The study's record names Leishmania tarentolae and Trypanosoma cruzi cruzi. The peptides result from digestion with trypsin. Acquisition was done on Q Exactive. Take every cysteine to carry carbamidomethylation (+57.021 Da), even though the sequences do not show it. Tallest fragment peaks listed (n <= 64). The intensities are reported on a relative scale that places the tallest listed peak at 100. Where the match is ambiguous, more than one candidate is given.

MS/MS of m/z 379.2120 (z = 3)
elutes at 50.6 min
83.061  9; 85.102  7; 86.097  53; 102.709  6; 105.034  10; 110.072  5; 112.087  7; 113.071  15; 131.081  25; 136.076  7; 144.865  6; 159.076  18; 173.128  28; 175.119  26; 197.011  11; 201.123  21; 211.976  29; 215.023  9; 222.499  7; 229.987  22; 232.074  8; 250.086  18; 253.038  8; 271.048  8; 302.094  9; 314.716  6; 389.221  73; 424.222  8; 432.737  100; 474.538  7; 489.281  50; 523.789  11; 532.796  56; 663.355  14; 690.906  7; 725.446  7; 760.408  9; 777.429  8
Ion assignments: 175.119 -> y(1), 777.429 -> y(6), 389.221 -> y(6)^2, 432.737 -> y(7)^2, 489.281 -> y(8)^2, 532.796 -> y(9)^2, 159.076 -> b(2), 663.355 -> y(5)-NH3, 760.408 -> y(6)-NH3, 424.222 -> y(7)-NH3^2, 523.789 -> y(9)-H2O^2, 131.081 -> a(2), 173.128 -> internal SL-CO, 201.123 -> internal SL, 86.097 -> L/I immonium, 112.087 -> R-NH3 immonium, 136.076 -> Y immonium
Proposed peptide: ASLSPSVYRR (prob. 99%)
Modified residues: none | Formula: C49H82N16O15 | Calculated monoisotopic mass: 1134.6146 Da | Precursor mass error: -0.3 ppm | Backbone bonds with an ion: 5 of 9 | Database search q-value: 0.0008 | Neutral mass: 1134.614 Da | Order not shown by the fragments: P5-R9